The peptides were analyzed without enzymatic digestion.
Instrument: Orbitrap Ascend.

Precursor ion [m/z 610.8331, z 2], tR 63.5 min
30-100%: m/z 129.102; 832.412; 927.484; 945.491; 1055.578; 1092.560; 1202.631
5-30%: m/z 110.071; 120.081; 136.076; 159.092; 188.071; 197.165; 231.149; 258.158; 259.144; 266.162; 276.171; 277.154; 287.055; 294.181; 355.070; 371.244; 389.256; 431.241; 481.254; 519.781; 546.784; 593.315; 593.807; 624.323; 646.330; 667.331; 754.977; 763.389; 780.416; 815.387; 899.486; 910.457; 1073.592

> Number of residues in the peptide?
9 residues in total.

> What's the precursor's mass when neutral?
Subtract 1.00728 from the m/z and multiply the result by 2: 1219.652 Da.

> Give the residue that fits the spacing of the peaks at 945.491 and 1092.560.
The gap comes to 147.069. The residue that fits is phenylalanine (F), residue mass 147.068.

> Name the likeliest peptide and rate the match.
KFIWTNHKF
Estimated probability: 0.99

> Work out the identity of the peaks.
1055.578 is b8, 945.491 is y7, 832.412 is y6, 1092.560 is y8, 927.484 is b7, 646.330 is y5, 294.181 is y2, 276.171 is b2, 389.256 is b3, 266.162 is internal HK, 519.781 is b8-NH3++, 371.244 is b3-H2O, 910.457 is b7-NH3, 110.071 is imm. H, 481.254 is internal TNHK, 899.486 is a7, 120.081 is imm. F, 815.387 is y6-NH3, 431.241 is y3, 259.144 is b2-NH3, 546.784 is y8++, 258.158 is b2-H2O, 277.154 is y2-NH3, 159.092 is imm. W

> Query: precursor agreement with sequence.
A theoretical m/z of 610.8324 puts the error at +1.2 ppm.